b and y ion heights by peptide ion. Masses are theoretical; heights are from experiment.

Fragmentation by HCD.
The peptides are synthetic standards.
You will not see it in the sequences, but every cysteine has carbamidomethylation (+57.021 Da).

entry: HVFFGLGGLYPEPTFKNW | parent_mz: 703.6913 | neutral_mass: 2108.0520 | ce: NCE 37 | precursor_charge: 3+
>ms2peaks
MZ 205.097 INT 9 <y1+>;
MZ 237.135 INT 36 <b2+>;
MZ 319.140 INT 15 <y2+>;
MZ 351.192 INT 11 <b6++>;
MZ 379.703 INT 19 <b7++>;
MZ 384.203 INT 18 <b3+>;
MZ 396.706 INT 18 <y6++>;
MZ 408.214 INT 4 <b8++>;
MZ 447.235 INT 25 <y3+>;
MZ 509.753 INT 4 <y8++>;
MZ 531.271 INT 12 <b4+>;
MZ 588.293 INT 56 <b5+>;
MZ 594.303 INT 13 <y4+>;
MZ 695.351 INT 8 <y5+>;
MZ 701.377 INT 20 <b6+>;
MZ 758.385 INT 11 <b14++>;
MZ 758.398 INT 11 <b7+>;
MZ 792.404 INT 64 <y6+>;
MZ 815.420 INT 100 <b8+>;
MZ 863.435 INT 2 <y15++>;
MZ 921.446 INT 2 <y7+>;
MZ 928.504 INT 51 <b9+>;
MZ 1018.499 INT 20 <y8+>;
MZ 1091.567 INT 8 <b10+>;
MZ 1181.563 INT 2 <y9+>
END

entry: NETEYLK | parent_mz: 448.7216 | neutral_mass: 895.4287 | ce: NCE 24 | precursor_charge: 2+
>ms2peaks
MZ 147.113 INT 34 <y1+>;
MZ 244.093 INT 34 <b2+>;
MZ 260.197 INT 24 <y2+>;
MZ 327.179 INT 3 <y5++>;
MZ 345.140 INT 2 <b3+>;
MZ 423.260 INT 19 <y3+>;
MZ 552.303 INT 23 <y4+>;
MZ 637.246 INT 1 <b5+>;
MZ 653.350 INT 100 <y5+>;
MZ 782.393 INT 16 <y6+>
END

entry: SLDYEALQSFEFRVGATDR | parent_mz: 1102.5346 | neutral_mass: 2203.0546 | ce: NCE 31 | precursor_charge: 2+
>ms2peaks
MZ 175.119 INT 30 <y1+>;
MZ 316.150 INT 5 <b3+>;
MZ 519.252 INT 5 <y5+>;
MZ 608.256 INT 3 <b5+>;
MZ 618.321 INT 4 <y6+>;
MZ 642.820 INT 2 <y11++>;
MZ 679.293 INT 5 <b6+>;
MZ 706.849 INT 3 <y12++>;
MZ 763.392 INT 3 <y13++>;
MZ 792.377 INT 3 <b7+>;
MZ 798.910 INT 22 <y14++>;
MZ 863.431 INT 4 <y15++>;
MZ 921.490 INT 5 <y8+>;
MZ 944.963 INT 100 <y16++>;
MZ 1002.477 INT 8 <y17++>;
MZ 1059.019 INT 2 <y18++>;
MZ 1284.633 INT 1 <y11+>;
MZ 1586.749 INT 2 <b13+>
END

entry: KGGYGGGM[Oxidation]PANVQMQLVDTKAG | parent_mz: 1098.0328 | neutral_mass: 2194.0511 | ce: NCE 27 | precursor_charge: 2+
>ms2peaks
MZ 275.171 INT 33 <y3+>;
MZ 376.219 INT 100 <y4+>;
MZ 406.208 INT 15 <b4+>;
MZ 491.246 INT 49 <y5+>;
MZ 553.258 INT 7 <b12++>;
MZ 590.314 INT 48 <y6+>;
MZ 682.808 INT 8 <b14++>;
MZ 703.398 INT 16 <y7+>;
MZ 724.308 INT 47 <b8+>;
MZ 746.837 INT 23 <b15++>;
MZ 803.379 INT 35 <b16++>;
MZ 831.457 INT 13 <y8+>;
MZ 852.913 INT 12 <b17++>;
MZ 892.398 INT 18 <b10+>;
MZ 910.427 INT 17 <b18++>;
MZ 960.951 INT 18 <b19++>;
MZ 962.498 INT 17 <y9+>;
MZ 1005.475 INT 14 <y20++>;
MZ 1006.441 INT 8 <b11+>;
MZ 1024.998 INT 24 <b20++>;
MZ 1033.985 INT 17 <y21++>;
MZ 1060.517 INT 78 <b21++>;
MZ 1090.556 INT 18 <y10+>;
MZ 1105.510 INT 27 <b12+>;
MZ 1233.568 INT 15 <b13+>;
MZ 1471.757 INT 19 <y14+>
END

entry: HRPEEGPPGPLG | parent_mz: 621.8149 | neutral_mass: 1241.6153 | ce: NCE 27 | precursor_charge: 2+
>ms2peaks
MZ 286.176 INT 41 <y3+>;
MZ 294.167 INT 67 <b2+>;
MZ 343.198 INT 4 <y4+>;
MZ 402.193 INT 36 <b7++>;
MZ 440.250 INT 26 <y5+>;
MZ 450.720 INT 13 <b8++>;
MZ 479.230 INT 48 <b9++>;
MZ 520.263 INT 5 <b4+>;
MZ 527.757 INT 45 <b10++>;
MZ 537.303 INT 32 <y6+>;
MZ 584.299 INT 100 <b11++>;
MZ 594.325 INT 14 <y7+>;
MZ 649.305 INT 18 <b5+>;
MZ 706.327 INT 30 <b6+>;
MZ 803.379 INT 30 <b7+>;
MZ 900.432 INT 6 <b8+>;
MZ 949.463 INT 69 <y10+>;
MZ 957.454 INT 68 <b9+>;
MZ 1105.564 INT 11 <y11+>
END

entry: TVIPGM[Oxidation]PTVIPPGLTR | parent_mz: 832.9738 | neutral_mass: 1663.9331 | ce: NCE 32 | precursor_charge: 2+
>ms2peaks
MZ 175.119 INT 3 <y1+>;
MZ 201.123 INT 23 <b2+>;
MZ 276.167 INT 1 <y2+>;
MZ 314.207 INT 2 <b3+>;
MZ 411.260 INT 4 <b4+>;
MZ 446.272 INT 1 <y4+>;
MZ 468.282 INT 1 <b5+>;
MZ 525.819 INT 5 <y10++>;
MZ 543.325 INT 3 <y5+>;
MZ 615.317 INT 3 <b6+>;
MZ 640.378 INT 73 <y6+>;
MZ 676.374 INT 31 <y13++>;
MZ 712.370 INT 11 <b7+>;
MZ 732.916 INT 9 <y14++>;
MZ 753.462 INT 24 <y7+>;
MZ 852.530 INT 8 <y8+>;
MZ 953.578 INT 6 <y9+>;
MZ 1050.631 INT 100 <y10+>;
MZ 1197.666 INT 1 <y11+>;
MZ 1254.688 INT 4 <y12+>;
MZ 1351.740 INT 16 <y13+>
END

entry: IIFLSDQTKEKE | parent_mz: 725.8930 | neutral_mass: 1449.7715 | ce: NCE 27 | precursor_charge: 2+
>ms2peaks
MZ 148.060 INT 3 <y1+>;
MZ 227.175 INT 57 <b2+>;
MZ 276.155 INT 14 <y2+>;
MZ 374.244 INT 47 <b3+>;
MZ 405.198 INT 7 <y3+>;
MZ 482.733 INT 4 <y8++>;
MZ 487.328 INT 7 <b4+>;
MZ 533.293 INT 6 <y4+>;
MZ 539.275 INT 14 <y9++>;
MZ 574.360 INT 2 <b5+>;
MZ 612.809 INT 100 <y10++>;
MZ 634.341 INT 8 <y5+>;
MZ 652.366 INT 10 <b11++>;
MZ 669.351 INT 24 <y11++>;
MZ 689.387 INT 2 <b6+>;
MZ 762.399 INT 13 <y6+>;
MZ 877.426 INT 15 <y7+>;
MZ 918.493 INT 3 <b8+>;
MZ 964.458 INT 72 <y8+>;
MZ 1046.588 INT 2 <b9+>;
MZ 1077.542 INT 52 <y9+>;
MZ 1175.631 INT 15 <b10+>;
MZ 1224.611 INT 86 <y10+>;
MZ 1337.695 INT 3 <y11+>
END

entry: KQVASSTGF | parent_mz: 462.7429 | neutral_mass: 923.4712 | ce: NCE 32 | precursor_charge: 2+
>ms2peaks
MZ 166.086 INT 100 <y1+>;
MZ 214.137 INT 1 <b4++>;
MZ 223.108 INT 69 <y2+>;
MZ 257.161 INT 5 <b2+>;
MZ 257.653 INT 2 <b5++>;
MZ 324.155 INT 9 <y3+>;
MZ 356.229 INT 12 <b3+>;
MZ 411.187 INT 3 <y4+>;
MZ 427.266 INT 13 <b4+>;
MZ 498.219 INT 2 <y5+>;
MZ 514.298 INT 14 <b5+>;
MZ 569.257 INT 3 <y6+>;
MZ 601.330 INT 11 <b6+>;
MZ 668.325 INT 1 <y7+>;
MZ 702.378 INT 16 <b7+>;
MZ 759.400 INT 18 <b8+>
END

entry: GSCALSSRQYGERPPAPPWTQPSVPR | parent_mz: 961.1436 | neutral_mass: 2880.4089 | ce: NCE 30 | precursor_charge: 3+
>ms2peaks
MZ 175.119 INT 12 <y1+>;
MZ 272.172 INT 19 <y2+>;
MZ 305.091 INT 4 <b3+>;
MZ 376.129 INT 11 <b4+>;
MZ 489.213 INT 6 <b5+>;
MZ 555.325 INT 12 <y5+>;
MZ 582.812 INT 39 <y10++>;
MZ 715.383 INT 31 <y13++>;
MZ 726.836 INT 100 <b13++>;
MZ 793.434 INT 29 <y14++>;
MZ 859.407 INT 31 <b16++>;
MZ 886.466 INT 13 <y16++>;
MZ 956.460 INT 35 <b18++>;
MZ 967.997 INT 15 <y17++>;
MZ 1032.026 INT 11 <y18++>;
MZ 1067.563 INT 16 <y9+>;
MZ 1100.024 INT 5 <b20++>;
MZ 1164.053 INT 24 <b21++>;
MZ 1164.616 INT 51 <y10+>;
MZ 1296.564 INT 13 <b12+>;
MZ 1305.630 INT 20 <b24++>;
MZ 1429.759 INT 39 <y13+>
END

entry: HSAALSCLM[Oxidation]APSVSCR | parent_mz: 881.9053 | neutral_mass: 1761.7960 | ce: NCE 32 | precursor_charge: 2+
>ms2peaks
MZ 175.119 INT 43 <y1+>;
MZ 225.098 INT 100 <b2+>;
MZ 296.135 INT 29 <b3+>;
MZ 367.172 INT 59 <b4+>;
MZ 480.257 INT 45 <b5+>;
MZ 567.289 INT 20 <b6+>;
MZ 705.335 INT 52 <y6+>;
MZ 776.372 INT 52 <y7+>;
MZ 1036.491 INT 21 <y9+>;
MZ 1283.554 INT 59 <y11+>;
MZ 1396.638 INT 43 <y12+>
END

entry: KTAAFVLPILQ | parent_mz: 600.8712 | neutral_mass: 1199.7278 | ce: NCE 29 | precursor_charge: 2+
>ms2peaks
MZ 147.076 INT 100 <y1+>;
MZ 230.150 INT 1 <b2+>;
MZ 260.160 INT 76 <y2+>;
MZ 301.187 INT 1 <b3+>;
MZ 366.226 INT 5 <b7++>;
MZ 372.224 INT 4 <b4+>;
MZ 373.245 INT 1 <y3+>;
MZ 414.753 INT 27 <b8++>;
MZ 470.297 INT 31 <y4+>;
MZ 471.295 INT 11 <b9++>;
MZ 519.293 INT 7 <b5+>;
MZ 527.837 INT 2 <b10++>;
MZ 583.381 INT 12 <y5+>;
MZ 618.361 INT 20 <b6+>;
MZ 682.450 INT 1 <y6+>;
MZ 731.445 INT 61 <b7+>;
MZ 828.498 INT 6 <b8+>;
MZ 829.518 INT 2 <y7+>;
MZ 941.582 INT 79 <b9+>;
MZ 1054.666 INT 43 <b10+>
END

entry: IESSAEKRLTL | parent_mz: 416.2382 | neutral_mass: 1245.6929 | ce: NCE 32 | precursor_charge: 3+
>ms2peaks
MZ 132.102 INT 9 <y1+>;
MZ 233.150 INT 10 <y2+>;
MZ 243.134 INT 13 <b2+>;
MZ 315.719 INT 4 <y5++>;
MZ 346.234 INT 1 <y3+>;
MZ 380.240 INT 5 <y6++>;
MZ 415.758 INT 24 <y7++>;
MZ 451.241 INT 2 <b8++>;
MZ 459.274 INT 44 <y8++>;
MZ 502.335 INT 16 <y4+>;
MZ 502.790 INT 100 <y9++>;
MZ 507.783 INT 2 <b9++>;
MZ 558.306 INT 83 <b10++>;
MZ 567.312 INT 83 <y10++>;
MZ 630.430 INT 36 <y5+>;
MZ 759.472 INT 28 <y6+>;
MZ 830.509 INT 23 <y7+>;
MZ 901.474 INT 1 <b8+>;
MZ 917.541 INT 16 <y8+>;
MZ 1004.573 INT 3 <y9+>
END